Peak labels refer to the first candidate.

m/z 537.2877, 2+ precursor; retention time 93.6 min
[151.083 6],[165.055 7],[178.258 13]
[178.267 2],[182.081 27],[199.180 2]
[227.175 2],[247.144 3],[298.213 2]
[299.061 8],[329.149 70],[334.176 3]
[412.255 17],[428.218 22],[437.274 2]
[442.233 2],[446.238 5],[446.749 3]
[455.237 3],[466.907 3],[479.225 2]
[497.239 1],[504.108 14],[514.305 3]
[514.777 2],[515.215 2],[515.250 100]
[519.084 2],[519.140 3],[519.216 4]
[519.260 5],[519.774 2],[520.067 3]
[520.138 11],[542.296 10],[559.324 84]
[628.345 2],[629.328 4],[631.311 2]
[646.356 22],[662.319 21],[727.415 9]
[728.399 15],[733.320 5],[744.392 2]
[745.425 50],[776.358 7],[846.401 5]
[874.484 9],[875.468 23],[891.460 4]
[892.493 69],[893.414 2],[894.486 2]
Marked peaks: 182.081 = y1 | 329.149 = y2 | 428.218 = y3 | 515.250 = y4 | 662.319 = y5 | 776.358 = y6 | 298.213 = b3 | 412.255 = b4 | 559.324 = b5 | 646.356 = b6 | 745.425 = b7 | 892.493 = b8 | 497.239 = y4-H2O | 542.296 = b5-NH3 | 628.345 = b6-H2O | 629.328 = b6-NH3 | 727.415 = b7-H2O | 728.399 = b7-NH3 | 874.484 = b8-H2O | 875.468 = b8-NH3 | 247.144 = internal VF | 334.176 = internal FSV | 446.238 = internal ALNF
Candidates: {"LALNFSVFY": "confident"}
Modifications: none
Calculated mass: 1072.5593 Da
Matched intensity: 82%
Order not shown by the fragments: L1-L3

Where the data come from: Sample species: Homo sapiens. Sample details: material: brain tumor tissue; clinical group: medulloblastoma; extract: HLA class I immunoprecipitation (W6/32). No protease digestion was performed before the peptides were measured. These are CID spectra acquired on Orbitrap Fusion Lumos.